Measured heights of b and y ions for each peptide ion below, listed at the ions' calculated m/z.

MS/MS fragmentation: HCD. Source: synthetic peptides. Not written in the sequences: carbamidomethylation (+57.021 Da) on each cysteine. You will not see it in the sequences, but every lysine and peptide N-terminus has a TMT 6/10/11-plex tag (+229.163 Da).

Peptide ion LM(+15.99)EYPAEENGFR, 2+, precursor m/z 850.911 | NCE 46
[175.119, 100] y1|[322.187, 7] y2|[343.254, 41] b1|[379.209, 11] y3|[490.290, 5] b2|[493.252, 27] y4|[619.332, 8] b3|[622.294, 19] y5|
[751.337, 4] y6|[782.396, 5] b4|[822.374, 5] y7|[919.427, 15] y8|[1082.490, 8] y9|[1211.533, 3] y10

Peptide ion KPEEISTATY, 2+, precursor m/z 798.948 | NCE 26
[182.081, 4] y1|[283.129, 11] y2|[354.166, 1] y3|[528.329, 16] b5++|[542.246, 1] y5|[571.845, 20] b6++|[587.428, 19] b1|[622.369, 43] b7++|
[657.887, 99] b8++|[708.411, 100] b9++|[813.523, 2] b3|[942.566, 6] b4|[1010.468, 7] y9|[1055.650, 10] b5|[1142.682, 9] b6|[1243.730, 6] b7|
[1314.767, 10] b8

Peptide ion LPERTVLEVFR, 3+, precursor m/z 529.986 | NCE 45
[175.119, 97] y1|[322.187, 14] y2|[343.254, 100] b1|[363.229, 10] b4++|[413.753, 7] b5++|[421.256, 31] y3|[440.307, 4] b2|[463.287, 14] b6++|
[510.303, 9] y8++|[519.829, 18] b7++|[550.298, 27] y4|[569.350, 21] b3|[584.350, 44] b8++|[623.351, 14] y10++|[633.885, 3] b9++|[663.382, 42] y5|
[707.419, 5] b10++|[762.451, 20] y6|[863.499, 24] y7|[1167.693, 7] b8

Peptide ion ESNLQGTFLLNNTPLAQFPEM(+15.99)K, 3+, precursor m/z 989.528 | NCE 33
[375.207, 23] y4++|[376.276, 27] y1|[448.741, 14] y5++|[523.311, 9] y2|[560.288, 9] b3|[653.357, 32] y9++|[673.372, 14] b4|[749.406, 100] y4|
[801.430, 32] b5|[858.452, 9] b6|[896.475, 41] y5|[959.500, 32] b7|[1024.533, 18] y6|[1095.571, 9] y7|[1106.568, 32] b8|[1219.652, 36] b9|
[1305.707, 41] y9|[1332.736, 23] b10|[1406.755, 9] y10|[1446.779, 9] b11|[1560.822, 5] b12|[1661.870, 5] b13

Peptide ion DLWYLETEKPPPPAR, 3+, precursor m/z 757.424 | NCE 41
[175.119, 55] y1|[220.634, 1] y4++|[246.156, 2] y2|[269.161, 4] y5++|[317.687, 2] y6++|[343.209, 11] y3|[345.197, 100] b1|[440.262, 31] y4|
[458.281, 68] b2|[496.316, 17] y7++|[537.314, 39] y5|[560.837, 3] y8++|[611.361, 10] y9++|[634.367, 89] y6|[644.361, 68] b3|[675.883, 3] y10++|
[732.425, 4] y11++|[807.424, 54] b4|[813.956, 4] y12++|[818.953, 23] b9++|[867.479, 4] b10++|[906.996, 2] y13++|[920.508, 19] b5|[963.538, 2] y14++|
[964.532, 1] b12++|[991.625, 7] y7|[1048.577, 2] b14++|[1049.551, 16] b6|[1120.668, 4] y8|[1150.598, 6] b7|[1221.715, 6] y9|[1279.641, 6] b8|
[1350.758, 6] y10|[1463.842, 5] y11|[1626.905, 3] y12